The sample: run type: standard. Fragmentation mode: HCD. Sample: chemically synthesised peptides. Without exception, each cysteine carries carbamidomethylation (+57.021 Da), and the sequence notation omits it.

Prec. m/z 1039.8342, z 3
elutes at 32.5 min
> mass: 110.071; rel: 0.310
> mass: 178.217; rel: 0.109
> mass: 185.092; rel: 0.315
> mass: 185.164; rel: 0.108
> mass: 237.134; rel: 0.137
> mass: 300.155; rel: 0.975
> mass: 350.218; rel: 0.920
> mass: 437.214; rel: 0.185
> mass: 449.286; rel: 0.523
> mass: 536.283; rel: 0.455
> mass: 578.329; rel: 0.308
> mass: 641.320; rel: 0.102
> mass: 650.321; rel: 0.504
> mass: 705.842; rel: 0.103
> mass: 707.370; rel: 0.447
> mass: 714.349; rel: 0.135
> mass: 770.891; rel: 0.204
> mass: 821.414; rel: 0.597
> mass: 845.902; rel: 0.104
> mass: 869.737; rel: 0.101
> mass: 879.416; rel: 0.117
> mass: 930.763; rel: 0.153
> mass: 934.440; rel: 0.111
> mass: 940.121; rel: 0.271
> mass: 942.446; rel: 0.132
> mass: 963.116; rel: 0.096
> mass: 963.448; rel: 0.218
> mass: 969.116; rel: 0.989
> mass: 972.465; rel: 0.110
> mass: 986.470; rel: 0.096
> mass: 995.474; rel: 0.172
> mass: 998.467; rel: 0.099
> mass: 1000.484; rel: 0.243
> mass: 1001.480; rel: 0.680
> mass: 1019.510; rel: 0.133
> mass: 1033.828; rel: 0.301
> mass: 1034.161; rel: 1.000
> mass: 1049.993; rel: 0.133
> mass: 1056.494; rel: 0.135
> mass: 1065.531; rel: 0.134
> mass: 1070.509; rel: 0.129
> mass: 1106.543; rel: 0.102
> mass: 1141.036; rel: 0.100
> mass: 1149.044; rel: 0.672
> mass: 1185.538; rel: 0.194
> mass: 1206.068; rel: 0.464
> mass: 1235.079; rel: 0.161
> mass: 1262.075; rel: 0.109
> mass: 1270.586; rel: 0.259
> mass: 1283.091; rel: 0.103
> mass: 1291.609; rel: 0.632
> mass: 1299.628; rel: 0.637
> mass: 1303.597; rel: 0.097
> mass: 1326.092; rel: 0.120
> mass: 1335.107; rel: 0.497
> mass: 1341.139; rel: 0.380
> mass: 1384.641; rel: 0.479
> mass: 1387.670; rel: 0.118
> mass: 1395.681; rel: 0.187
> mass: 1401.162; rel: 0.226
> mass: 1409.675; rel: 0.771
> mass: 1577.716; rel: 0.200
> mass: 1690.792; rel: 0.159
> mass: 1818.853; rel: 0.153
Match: VIHVEENPTSQNNDIQPHSVVEDVHPSP
Chance of being right: 0.99
Competing matches: n/a
Formula: C133H205N39O48 | Share of listed intensity explained: 82% | Backbone bonds with an ion: 18 of 27 | Neutral mass: 3116.481 Da | Order not fixed by the main ion series: V1-I2, P8-T9, N12-D14, P17-H18, V21-D23, P26-P28
Labelled peaks: 110.071 H immonium, 185.092 y2-H2O, 185.164 a2, 237.134 internal-HV, 300.155 y3, 350.218 b3, 437.214 y4, 449.286 b4, 536.283 y5, 578.329 b5, 641.320 y12-H2O²⁺, 650.321 y12²⁺, 705.842 y13-NH3²⁺, 707.370 b6, 714.349 y13²⁺, 770.891 y14²⁺, 821.414 b7, 845.902 b15²⁺, 879.416 y8, 942.446 y17²⁺, 969.116 y26³⁺, 1019.510 b9, 1033.828 precursor-H2O³⁺, 1034.161 precursor-NH3³⁺, 1049.993 y19²⁺, 1065.531 y10, 1070.509 b19²⁺, 1106.543 b10, 1149.044 y21²⁺, 1206.068 y22²⁺, 1262.075 y23-NH3²⁺, 1270.586 y23²⁺, 1283.091 b23-NH3²⁺, 1291.609 b23²⁺, 1299.628 y12, 1326.092 y24-H2O²⁺, 1335.107 y24²⁺, 1341.139 b24²⁺, 1384.641 y25²⁺, 1401.162 b25-NH3²⁺, 1409.675 b25²⁺, 1577.716 b14, 1690.792 b15, 1818.853 b16